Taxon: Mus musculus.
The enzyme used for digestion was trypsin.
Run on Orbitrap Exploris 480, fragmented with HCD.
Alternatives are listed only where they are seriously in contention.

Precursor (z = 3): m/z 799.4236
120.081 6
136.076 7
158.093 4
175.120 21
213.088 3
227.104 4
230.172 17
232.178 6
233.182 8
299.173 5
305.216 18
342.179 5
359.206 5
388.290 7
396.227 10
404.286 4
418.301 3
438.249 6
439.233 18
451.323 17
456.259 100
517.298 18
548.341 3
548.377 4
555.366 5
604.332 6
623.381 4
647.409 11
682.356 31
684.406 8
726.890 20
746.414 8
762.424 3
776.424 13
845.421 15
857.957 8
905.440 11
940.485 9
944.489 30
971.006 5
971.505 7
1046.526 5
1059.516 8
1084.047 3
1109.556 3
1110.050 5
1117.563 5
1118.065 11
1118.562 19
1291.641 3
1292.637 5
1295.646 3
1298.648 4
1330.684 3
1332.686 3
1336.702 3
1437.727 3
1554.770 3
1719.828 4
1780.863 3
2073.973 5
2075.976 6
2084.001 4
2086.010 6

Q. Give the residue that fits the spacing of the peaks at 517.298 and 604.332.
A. Between the peaks lies a gap of 87.034, matching serine (S), for which the residue mass is 87.032.

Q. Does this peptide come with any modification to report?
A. Yes, the peptide is modified: a TMTpro tag on the N-terminus and a TMTpro tag on K6.

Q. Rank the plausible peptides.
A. {"(tmtpro)-PDSWDK(tmtpro)DVYPEPPSR": "99%"}

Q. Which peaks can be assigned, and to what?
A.
- 136.08: immonium Y
- 158.09: y1-NH3
- 175.12: y1
- 227.10: PE internal
- 305.22: whole tag
- 342.18: y3-NH3
- 359.21: y3
- 438.25: y4-H2O
- 439.23: y4-NH3
- 456.26: y4
- 517.30: b2
- 548.34: DK(tmtpro) internal
- 604.33: b3
- 647.41: K(tmtpro)DV internal
- 682.36: y6
- 726.89: b7²⁺
- 746.41: y10²⁺
- 776.42: b8²⁺
- 845.42: y7
- 857.96: b9²⁺
- 905.44: b5
- 940.49: y13²⁺
- 944.49: y8
- 971.01: b11²⁺
- 971.51: b11²⁺+i
- 1059.52: y9

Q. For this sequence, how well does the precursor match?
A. The calculated m/z equals 799.4174; accordingly, the error equals +7.7 ppm.

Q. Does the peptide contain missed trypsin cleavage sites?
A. Missed after K6; count 1.

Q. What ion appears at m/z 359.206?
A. That's y3 at m/z 359.206, in other words the last 3 residues (PSR), charge 1+.